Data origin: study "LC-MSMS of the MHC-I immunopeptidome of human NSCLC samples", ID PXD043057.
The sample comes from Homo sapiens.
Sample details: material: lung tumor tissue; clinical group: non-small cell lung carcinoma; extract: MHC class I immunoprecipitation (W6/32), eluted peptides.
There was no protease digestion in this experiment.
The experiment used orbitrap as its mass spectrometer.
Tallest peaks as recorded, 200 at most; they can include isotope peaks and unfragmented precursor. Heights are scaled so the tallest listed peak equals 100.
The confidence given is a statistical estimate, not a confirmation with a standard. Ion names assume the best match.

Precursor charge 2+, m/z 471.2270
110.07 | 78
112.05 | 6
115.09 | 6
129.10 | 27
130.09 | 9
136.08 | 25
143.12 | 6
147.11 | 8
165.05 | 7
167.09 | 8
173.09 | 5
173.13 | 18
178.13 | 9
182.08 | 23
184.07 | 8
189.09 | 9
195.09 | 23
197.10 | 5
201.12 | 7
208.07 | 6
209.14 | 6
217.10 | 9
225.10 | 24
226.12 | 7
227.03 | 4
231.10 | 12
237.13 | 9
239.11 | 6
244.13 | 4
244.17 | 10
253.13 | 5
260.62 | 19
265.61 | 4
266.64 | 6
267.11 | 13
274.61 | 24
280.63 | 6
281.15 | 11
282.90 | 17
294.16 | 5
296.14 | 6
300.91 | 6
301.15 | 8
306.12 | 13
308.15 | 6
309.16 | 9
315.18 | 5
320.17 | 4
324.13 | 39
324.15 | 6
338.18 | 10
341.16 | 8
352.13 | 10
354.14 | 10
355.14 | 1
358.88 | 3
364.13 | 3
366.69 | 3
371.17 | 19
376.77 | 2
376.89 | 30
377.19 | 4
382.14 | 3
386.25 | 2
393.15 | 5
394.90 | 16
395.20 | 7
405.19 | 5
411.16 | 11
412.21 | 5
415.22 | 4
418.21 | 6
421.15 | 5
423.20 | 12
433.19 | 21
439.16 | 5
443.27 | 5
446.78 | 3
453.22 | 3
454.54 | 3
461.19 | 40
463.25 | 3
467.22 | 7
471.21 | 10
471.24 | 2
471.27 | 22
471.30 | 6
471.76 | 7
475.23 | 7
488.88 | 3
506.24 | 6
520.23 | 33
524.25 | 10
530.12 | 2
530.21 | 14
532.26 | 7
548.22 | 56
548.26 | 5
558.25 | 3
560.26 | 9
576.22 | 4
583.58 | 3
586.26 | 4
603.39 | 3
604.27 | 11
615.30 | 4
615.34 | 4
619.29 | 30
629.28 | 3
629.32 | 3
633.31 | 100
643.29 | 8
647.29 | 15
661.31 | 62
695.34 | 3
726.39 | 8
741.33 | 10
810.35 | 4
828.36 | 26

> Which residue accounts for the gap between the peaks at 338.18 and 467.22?
The spacing of 129.04 matches glutamate (E), whose residue mass is 129.04.

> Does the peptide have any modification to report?
No modifications to list.

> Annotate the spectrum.
y1 = 182.08 | y2 = 281.15 | y3 = 418.21 | y4 = 475.23 | y5 = 604.27 | y6 = 741.33 | y6²⁺ = 371.17 | y7 = 828.36 | b2 = 201.12 | b3 = 338.18 | b4 = 467.22 | b5 = 524.25 | b6 = 661.31 | y5-H2O = 586.26 | y7-H2O = 810.35 | b3-H2O = 320.17 | b5-H2O = 506.24 | b6-H2O = 643.29 | a2 = 173.13 | a6 = 633.31 | int(GHV) = 294.16 | int(HEG-H2O) = 306.12 | int(HEG) = 324.13 | int(SHE) = 354.14 | int(SHEG) = 411.16 | int(EGHV) = 423.20 | int(HEGH) = 461.19 | Imm-H = 110.07 | Imm-Y = 136.08 | int(SHE) isotope = 355.14

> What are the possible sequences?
{"ISHEGHVY": "secure"}

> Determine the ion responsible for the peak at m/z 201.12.
m/z 201.12 corresponds to b2, i.e. the first 2 residues (IS), charge 1+.

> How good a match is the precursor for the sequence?
Calc. m/z 471.2274, error -0.9 ppm.